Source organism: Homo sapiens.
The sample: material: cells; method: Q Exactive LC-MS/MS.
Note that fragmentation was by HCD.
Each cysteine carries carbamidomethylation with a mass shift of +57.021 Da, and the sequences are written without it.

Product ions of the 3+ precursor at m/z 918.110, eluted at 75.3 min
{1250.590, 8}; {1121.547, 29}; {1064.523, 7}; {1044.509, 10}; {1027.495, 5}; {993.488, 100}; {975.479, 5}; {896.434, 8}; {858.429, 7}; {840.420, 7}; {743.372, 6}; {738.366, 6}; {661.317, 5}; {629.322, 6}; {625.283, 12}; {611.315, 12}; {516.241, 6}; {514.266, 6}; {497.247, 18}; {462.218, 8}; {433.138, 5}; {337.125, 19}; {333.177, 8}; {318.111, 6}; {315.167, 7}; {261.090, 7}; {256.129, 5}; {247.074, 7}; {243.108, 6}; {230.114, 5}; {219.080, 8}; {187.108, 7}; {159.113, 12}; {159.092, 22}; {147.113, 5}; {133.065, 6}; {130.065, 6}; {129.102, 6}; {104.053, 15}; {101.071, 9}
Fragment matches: 993.488 is y9, 1121.547 is y11, 159.092 is imm(W), 497.247 is y9^2, 104.053 is imm(M), 611.315 is b6-H2O, 625.283 is y5, 159.113 is a2, 1044.509 is b9, 101.071 is imm(Q), 219.080 is int. DM-CO, 333.177 is y3, 462.218 is y4, 1250.590 is y12, 896.434 is y8, 261.090 is int. ME, 1064.523 is y10, 840.420 is b8-H2O, 315.167 is b3, 858.429 is b8, 247.074 is int. DM, 187.108 is b2, 129.102 is y1-H2O, 243.108 is int. QN, 516.241 is b5, 318.111 is int. MEG, 738.366 is y6, 514.266 is int. WIVD, 629.322 is b6, 256.129 is int. PGT, 661.317 is int. PGTLYE, 147.113 is y1, 230.114 is int. TQ, 975.479 is y9-H2O, 433.138 is int. DMEG
Top hit: SVQNSITQWIVDMEGAPGTLYEGEK
Posterior probability: 99%
Modified residues: none
Calculated monoisotopic mass: 2751.3062 Da
Matched intensity: 90%
Backbone bonds with an ion: 16 of 24
Protein: Ubiquitin-conjugating enzyme E2 W (UBE2W, Q96B02)
Residues: 29-53
Neutral mass: 2751.308 Da
Order taken from the database: S1-V2, N4-S5, T7-Q8, I10-M13, G18-T19, G23-E24